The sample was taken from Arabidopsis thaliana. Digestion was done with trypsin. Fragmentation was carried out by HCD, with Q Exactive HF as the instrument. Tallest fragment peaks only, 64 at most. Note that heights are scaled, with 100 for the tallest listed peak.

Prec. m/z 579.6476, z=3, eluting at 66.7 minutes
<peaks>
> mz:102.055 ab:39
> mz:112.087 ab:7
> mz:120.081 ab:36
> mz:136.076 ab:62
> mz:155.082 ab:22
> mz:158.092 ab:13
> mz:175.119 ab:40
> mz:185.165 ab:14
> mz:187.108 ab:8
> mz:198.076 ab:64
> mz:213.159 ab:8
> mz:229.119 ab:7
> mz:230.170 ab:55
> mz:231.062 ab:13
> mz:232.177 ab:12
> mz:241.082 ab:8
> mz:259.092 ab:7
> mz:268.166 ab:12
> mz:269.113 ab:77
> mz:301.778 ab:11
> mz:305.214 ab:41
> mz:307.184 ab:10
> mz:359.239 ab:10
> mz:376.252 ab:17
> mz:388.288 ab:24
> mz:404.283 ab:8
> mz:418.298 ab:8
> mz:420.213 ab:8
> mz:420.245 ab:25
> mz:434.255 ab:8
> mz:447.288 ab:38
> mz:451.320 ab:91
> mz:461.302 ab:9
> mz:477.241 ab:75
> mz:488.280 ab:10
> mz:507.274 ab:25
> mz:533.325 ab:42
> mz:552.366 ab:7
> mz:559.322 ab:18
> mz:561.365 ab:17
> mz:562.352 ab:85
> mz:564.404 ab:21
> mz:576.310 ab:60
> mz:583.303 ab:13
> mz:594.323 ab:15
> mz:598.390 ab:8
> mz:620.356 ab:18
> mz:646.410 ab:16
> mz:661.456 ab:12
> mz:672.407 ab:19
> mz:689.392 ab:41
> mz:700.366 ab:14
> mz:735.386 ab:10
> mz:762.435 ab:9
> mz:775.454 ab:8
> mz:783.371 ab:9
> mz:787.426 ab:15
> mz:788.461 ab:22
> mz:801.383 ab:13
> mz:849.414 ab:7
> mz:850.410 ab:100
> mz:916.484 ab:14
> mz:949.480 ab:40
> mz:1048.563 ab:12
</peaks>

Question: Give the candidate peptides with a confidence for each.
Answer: (+304.21)-N(+0.98)SIDDVVLVGGSTR
ID confidence: 99%
Runners-up: none close

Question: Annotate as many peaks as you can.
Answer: [(175.119, "y1+"), (420.213, "y4+"), (477.241, "y5+"), (576.310, "y6+"), (689.392, "y7+"), (788.461, "y8+"), (420.245, "b1+"), (507.274, "b2+"), (620.356, "b3+"), (735.386, "b4+"), (850.410, "b5+"), (949.480, "b6+"), (1048.563, "b7+"), (158.092, "y1-NH3+"), (112.087, "imm. R-NH3"), (305.214, "tag ion")]

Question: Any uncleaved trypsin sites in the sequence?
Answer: None.

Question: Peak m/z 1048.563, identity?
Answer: m/z 1048.563 = b7+; the first 7 residues (NSIDDVV), charge 1+.

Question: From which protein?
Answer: Heat shock 70 kDa protein 3 (HSP70-3, O65719), residues 335 to 348.

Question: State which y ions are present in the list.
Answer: y1, y4, y5, y6, y7 and y8.